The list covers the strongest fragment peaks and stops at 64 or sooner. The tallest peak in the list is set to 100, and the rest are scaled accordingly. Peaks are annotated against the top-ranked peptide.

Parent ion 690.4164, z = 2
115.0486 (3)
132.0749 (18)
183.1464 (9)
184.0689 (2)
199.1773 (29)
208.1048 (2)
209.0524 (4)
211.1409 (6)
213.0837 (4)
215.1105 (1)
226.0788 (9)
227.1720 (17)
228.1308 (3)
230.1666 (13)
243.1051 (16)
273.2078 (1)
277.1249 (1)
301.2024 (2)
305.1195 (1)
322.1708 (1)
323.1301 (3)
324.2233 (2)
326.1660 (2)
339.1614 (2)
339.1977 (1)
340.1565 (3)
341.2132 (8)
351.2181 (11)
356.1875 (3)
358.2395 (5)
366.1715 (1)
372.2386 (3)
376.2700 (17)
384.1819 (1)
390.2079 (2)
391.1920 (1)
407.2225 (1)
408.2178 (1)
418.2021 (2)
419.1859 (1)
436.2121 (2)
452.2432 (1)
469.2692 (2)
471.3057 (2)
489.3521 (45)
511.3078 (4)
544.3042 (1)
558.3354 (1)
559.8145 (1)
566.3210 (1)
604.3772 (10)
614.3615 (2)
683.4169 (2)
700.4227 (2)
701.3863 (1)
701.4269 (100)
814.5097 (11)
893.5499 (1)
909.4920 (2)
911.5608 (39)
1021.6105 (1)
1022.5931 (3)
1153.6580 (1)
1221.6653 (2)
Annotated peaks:
* 183.1464 = PL-CO internal
* 199.1773 = a(2)
* 211.1409 = PL internal
* 213.0837 = PD internal
* 215.1105 = NQ-CO internal
* 227.1720 = b(2)
* 228.1308 = IN internal
* 230.1666 = whole tag
* 243.1051 = NQ internal
* 326.1660 = LPD internal
* 339.1977 = QPL internal
* 340.1565 = NQP internal
* 341.2132 = b(3)
* 356.1875 = INQ internal
* 376.2700 = y(1)
* 452.2432 = b(4)-NH3
* 469.2692 = b(4)
* 489.3521 = y(2)
* 511.3078 = y(7)-H2O^2+
* 566.3210 = b(5)
* 604.3772 = y(3)
* 683.4169 = y(4)-H2O
* 701.4269 = y(4)
* 814.5097 = y(5)
* 893.5499 = y(6)-H2O
* 911.5608 = y(6)
* 1021.6105 = y(7)-H2O
* 1022.5931 = y(7)-NH3
* 1153.6580 = y(8)
Rank 1: LINQPLPDLK(+229.16) - near certain
Precursor mass error: -14.8 ppm; Share of listed intensity explained: 79%; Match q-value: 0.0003; Source protein: Microtubule-associated protein 2 (Map2, P20357); Measured neutral mass: 1378.818 Da; Order taken from the database: none

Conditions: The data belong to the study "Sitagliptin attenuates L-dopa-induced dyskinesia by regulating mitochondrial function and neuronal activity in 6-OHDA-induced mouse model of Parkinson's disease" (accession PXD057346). The sample material stems from Mus musculus. Protease used: trypsin. Tandem mass spectra were obtained on Orbitrap Exploris 240 by means of HCD fragmentation.